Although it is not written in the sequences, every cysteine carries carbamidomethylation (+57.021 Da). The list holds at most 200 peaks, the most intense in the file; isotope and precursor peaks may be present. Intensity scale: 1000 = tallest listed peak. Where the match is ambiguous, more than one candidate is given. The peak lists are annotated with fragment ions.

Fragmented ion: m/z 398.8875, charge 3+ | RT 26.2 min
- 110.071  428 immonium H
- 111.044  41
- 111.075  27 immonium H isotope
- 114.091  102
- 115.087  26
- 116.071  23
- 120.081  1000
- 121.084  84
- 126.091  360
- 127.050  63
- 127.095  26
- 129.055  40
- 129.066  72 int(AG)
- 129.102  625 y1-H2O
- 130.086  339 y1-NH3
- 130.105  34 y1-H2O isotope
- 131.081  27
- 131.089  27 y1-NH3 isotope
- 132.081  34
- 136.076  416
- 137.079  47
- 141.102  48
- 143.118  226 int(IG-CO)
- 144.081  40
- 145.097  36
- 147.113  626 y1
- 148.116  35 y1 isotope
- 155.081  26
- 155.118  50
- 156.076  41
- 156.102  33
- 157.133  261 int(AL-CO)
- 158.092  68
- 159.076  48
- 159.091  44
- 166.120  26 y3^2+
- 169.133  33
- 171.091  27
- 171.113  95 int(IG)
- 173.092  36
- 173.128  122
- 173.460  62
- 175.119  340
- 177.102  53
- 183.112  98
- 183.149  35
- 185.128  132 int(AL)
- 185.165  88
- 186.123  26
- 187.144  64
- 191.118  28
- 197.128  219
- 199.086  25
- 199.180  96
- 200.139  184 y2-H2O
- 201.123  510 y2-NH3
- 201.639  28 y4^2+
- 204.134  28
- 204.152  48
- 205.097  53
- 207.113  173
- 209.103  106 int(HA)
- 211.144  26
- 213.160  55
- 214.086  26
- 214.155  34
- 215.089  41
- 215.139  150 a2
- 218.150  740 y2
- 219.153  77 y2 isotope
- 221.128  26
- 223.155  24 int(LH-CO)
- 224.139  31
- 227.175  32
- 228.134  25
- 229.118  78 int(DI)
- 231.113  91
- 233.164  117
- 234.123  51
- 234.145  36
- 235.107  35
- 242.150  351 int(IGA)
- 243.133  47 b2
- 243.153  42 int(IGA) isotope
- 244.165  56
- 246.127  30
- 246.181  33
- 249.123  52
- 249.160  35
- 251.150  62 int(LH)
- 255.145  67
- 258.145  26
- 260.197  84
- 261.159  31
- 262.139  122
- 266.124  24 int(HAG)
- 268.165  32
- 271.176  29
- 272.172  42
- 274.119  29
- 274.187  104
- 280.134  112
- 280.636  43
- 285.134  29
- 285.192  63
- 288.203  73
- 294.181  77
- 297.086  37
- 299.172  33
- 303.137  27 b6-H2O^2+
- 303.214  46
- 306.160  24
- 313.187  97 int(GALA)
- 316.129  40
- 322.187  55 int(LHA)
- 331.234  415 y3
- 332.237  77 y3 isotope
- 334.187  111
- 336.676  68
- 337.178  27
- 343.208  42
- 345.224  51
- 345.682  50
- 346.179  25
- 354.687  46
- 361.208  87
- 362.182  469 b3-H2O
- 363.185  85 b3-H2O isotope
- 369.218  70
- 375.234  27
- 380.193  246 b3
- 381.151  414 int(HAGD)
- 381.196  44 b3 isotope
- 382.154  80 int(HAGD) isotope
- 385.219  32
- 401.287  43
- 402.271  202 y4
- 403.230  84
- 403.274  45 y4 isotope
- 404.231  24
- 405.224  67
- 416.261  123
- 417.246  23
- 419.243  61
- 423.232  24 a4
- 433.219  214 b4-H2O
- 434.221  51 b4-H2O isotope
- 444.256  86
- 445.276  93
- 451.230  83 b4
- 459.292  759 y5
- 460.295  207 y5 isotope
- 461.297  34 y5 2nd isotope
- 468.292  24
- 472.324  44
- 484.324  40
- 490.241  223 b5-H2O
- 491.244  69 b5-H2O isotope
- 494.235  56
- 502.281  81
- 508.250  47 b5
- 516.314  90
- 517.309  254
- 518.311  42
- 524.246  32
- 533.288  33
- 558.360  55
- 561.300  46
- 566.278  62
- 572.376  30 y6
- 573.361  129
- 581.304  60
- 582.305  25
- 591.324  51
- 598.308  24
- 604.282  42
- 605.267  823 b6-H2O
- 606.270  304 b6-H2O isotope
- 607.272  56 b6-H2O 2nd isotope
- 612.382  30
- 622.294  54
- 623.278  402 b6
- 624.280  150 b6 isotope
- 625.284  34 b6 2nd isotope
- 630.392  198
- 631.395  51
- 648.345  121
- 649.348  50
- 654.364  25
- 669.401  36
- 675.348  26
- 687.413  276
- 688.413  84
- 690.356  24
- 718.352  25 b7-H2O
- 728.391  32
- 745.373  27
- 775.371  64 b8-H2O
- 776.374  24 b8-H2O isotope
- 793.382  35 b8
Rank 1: ELHAGDIGALAK, moderate; or ELHAGDIGAIAK, very low
I/L variants: identical fragment masses.
Neutral mass: 1193.641 Da

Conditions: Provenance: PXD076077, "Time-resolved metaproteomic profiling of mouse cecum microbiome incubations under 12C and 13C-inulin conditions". Proteolytic enzyme: trypsin. Run on Orbitrap Fusion, fragmented with HCD.